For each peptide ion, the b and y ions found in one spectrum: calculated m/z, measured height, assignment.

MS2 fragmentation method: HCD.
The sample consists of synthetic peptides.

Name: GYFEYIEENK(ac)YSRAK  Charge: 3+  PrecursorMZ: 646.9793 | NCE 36
-----
147.113	800 (y1);
218.150	600 (y2);
221.092	2800 (b2);
368.160	800 (b3);
374.251	900 (y3);
397.730	200 (y6^2);
454.751	700 (y7^2);
461.283	3301 (y4);
519.272	800 (y8^2);
583.794	2500 (y9^2);
624.346	5098 (y5);
640.336	2900 (y10^2);
721.867	3701 (y11^2);
786.389	1700 (y12^2);
794.452	2600 (y6);
859.923	800 (y13^2);
908.495	5098 (y7);
1037.537	6201 (y8);
1166.580	10000 (y9);
1279.664	2900 (y10);
1442.727	1200 (y11)
-----

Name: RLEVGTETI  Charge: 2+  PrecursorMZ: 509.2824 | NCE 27
-----
132.102	3501 (y1);
233.150	4199 (y2);
328.690	200 (b6^2);
362.192	300 (y3);
393.211	300 (b7^2);
399.235	700 (b3);
443.735	1100 (b8^2);
498.303	1100 (b4);
555.325	1100 (b5);
656.373	2500 (b6);
785.415	10000 (b7);
886.463	4700 (b8)
-----

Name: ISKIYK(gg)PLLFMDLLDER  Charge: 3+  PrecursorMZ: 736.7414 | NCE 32
-----
175.119	1300 (y1);
201.123	1200 (b2);
304.162	6602 (y2);
329.218	1300 (b3);
419.188	1500 (y3);
442.302	2000 (b4);
472.782	200 (b7^2);
519.750	200 (y8^2);
529.324	900 (b8^2);
532.273	2600 (y4);
585.866	600 (b9^2);
605.366	1400 (b5);
645.357	5000 (y5);
659.400	400 (b10^2);
681.360	800 (y11^2);
760.384	7402 (y6);
802.429	800 (y12^2);
847.504	2400 (b6);
891.424	8301 (y7);
944.556	1500 (b7);
1004.550	400 (y15^2);
1038.492	10000 (y8);
1048.066	300 (y16^2);
1057.641	2200 (b8);
1151.577	3601 (y9);
1170.724	1100 (b9);
1264.661	700 (y10);
1317.793	300 (b10);
1361.713	3101 (y11)
-----

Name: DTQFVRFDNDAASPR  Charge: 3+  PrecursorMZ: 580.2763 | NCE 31
-----
175.119	1140 (y1);
217.082	1898 (b2);
272.172	633 (y2);
345.140	759 (b3);
359.204	1140 (y3);
430.241	2659 (y4);
492.209	633 (b4);
501.278	2405 (y5);
562.262	127 (b9^2);
574.776	2405 (y10^2);
616.305	886 (y6);
624.310	4177 (y11^2);
697.844	10000 (y12^2);
730.348	1013 (y7);
761.873	5825 (y13^2);
845.375	253 (y8);
992.443	253 (y9);
1009.474	380 (b8)
-----